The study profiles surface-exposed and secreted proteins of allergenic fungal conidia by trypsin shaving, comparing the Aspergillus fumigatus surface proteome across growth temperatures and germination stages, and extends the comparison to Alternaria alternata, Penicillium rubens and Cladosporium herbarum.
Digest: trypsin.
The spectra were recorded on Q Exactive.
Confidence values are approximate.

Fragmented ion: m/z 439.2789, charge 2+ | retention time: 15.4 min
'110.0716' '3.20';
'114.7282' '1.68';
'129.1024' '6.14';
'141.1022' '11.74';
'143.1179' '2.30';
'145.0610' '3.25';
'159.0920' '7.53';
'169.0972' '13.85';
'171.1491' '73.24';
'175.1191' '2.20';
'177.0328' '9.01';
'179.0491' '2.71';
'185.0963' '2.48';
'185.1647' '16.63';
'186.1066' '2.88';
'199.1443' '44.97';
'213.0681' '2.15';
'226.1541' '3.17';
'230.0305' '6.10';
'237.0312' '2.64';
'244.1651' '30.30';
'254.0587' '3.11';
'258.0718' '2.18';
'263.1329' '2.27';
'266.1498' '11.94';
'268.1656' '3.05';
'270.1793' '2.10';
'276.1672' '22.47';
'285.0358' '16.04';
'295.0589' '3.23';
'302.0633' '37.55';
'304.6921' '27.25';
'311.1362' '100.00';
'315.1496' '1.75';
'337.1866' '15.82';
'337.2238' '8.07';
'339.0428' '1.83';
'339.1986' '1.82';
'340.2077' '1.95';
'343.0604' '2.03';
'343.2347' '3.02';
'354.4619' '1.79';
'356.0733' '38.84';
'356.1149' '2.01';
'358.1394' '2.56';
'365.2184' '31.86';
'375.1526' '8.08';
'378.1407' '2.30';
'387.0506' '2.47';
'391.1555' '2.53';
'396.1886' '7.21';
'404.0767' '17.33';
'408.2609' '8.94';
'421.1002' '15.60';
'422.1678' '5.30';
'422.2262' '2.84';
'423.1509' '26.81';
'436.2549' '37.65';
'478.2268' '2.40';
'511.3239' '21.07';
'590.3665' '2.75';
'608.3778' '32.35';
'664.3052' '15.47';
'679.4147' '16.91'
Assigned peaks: y2 +PK = 244.1651, y3 +V = 343.2347, y5 +PA = 511.3239, y6 +P = 608.3778, y6²⁺ = 304.6921, y7 +A = 679.4147, y7²⁺ = 340.2077, b2 +VV = 199.1443, b3 +A = 270.1793, y1-H2O = 129.1024, y2-H2O = 226.1541, a2 = 171.1491, APP internal = 266.1498, VAP internal = 268.1656, APPA internal = 337.1866, VAPP internal = 365.2184
Putative peptide: VVAPPAVPK - 0.98
Molecular formula: C42H72N10O10
Precursor error: -0.0 ppm
Intensity explained: 40%
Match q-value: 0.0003
Observed mass: 876.543 Da